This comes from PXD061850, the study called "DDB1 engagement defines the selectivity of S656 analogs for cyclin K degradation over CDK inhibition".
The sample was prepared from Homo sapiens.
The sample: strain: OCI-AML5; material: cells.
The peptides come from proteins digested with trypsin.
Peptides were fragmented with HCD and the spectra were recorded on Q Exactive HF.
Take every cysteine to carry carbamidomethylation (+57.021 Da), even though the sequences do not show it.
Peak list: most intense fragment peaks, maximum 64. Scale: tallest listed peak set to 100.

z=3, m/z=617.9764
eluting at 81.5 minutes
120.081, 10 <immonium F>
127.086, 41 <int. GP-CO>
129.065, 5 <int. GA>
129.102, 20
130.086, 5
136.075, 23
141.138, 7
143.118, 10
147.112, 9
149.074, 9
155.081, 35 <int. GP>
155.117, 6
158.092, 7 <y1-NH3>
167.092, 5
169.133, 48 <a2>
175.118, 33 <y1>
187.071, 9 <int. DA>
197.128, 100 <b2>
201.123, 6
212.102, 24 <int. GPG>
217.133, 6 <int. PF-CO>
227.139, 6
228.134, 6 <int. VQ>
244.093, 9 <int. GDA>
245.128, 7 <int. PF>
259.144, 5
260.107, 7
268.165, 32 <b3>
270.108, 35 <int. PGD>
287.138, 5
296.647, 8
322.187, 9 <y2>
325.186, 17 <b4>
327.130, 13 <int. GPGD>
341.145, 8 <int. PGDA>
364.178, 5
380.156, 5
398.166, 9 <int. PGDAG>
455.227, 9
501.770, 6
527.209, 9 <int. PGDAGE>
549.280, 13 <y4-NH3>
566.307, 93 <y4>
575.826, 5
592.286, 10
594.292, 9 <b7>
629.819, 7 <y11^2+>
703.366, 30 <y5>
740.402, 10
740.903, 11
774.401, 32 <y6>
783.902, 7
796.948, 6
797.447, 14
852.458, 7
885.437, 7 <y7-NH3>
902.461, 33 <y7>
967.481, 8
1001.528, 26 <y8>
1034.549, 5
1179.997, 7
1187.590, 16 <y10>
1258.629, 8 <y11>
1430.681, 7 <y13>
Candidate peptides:
- (+26.02)-LGAGPGDAGEVQAHPFFR (confidence 0.90)
Calculated mass: 1850.9064 Da
Precursor error: +0.5 ppm
Backbone bonds with an ion: 13 of 17
Protein match: Ribosomal protein S6 kinase beta-1 (RPS6KB1, P23443)
Species: Homo sapiens
Precursor neutral mass: 1850.907 Da
Order not fixed by the main ion series: L1-G2, G6-D7, G9-E10, P15-F16